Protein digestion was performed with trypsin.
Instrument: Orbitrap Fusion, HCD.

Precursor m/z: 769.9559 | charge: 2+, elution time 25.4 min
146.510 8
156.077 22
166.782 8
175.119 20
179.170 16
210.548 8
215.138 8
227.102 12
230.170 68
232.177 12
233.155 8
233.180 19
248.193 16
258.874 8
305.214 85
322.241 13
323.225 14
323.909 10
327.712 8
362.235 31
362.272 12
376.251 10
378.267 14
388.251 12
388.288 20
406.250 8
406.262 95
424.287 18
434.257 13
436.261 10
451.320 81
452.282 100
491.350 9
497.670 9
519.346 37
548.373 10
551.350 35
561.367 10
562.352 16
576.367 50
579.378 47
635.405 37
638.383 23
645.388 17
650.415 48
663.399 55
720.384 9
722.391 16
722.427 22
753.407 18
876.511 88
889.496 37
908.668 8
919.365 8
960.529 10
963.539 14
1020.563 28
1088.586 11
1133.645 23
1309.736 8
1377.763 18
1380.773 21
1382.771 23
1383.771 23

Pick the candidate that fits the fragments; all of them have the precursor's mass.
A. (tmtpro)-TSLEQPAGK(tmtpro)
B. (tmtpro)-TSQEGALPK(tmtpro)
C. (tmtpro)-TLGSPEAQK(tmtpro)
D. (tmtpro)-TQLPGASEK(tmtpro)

Pick C, (tmtpro)-TLGSPEAQK(tmtpro). Matches among the b and y ions: 6 for A, 5 for B, 14 for C and 4 for D.

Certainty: 99%
Fragment matches: 227.102 internal PE, 305.214 whole tag, 378.267 a1, 406.262 b1, 451.320 y1, 491.350 a2, 519.346 b2, 548.373 a3, 561.367 y2-H2O, 562.352 y2-NH3, 576.367 b3, 579.378 y2, 635.405 a4, 645.388 b4-H2O, 650.415 y3, 663.399 b4, 876.511 y5, 889.496 b6, 960.529 b7, 963.539 y6, 1020.563 y7, 1088.586 b8, 1133.645 y8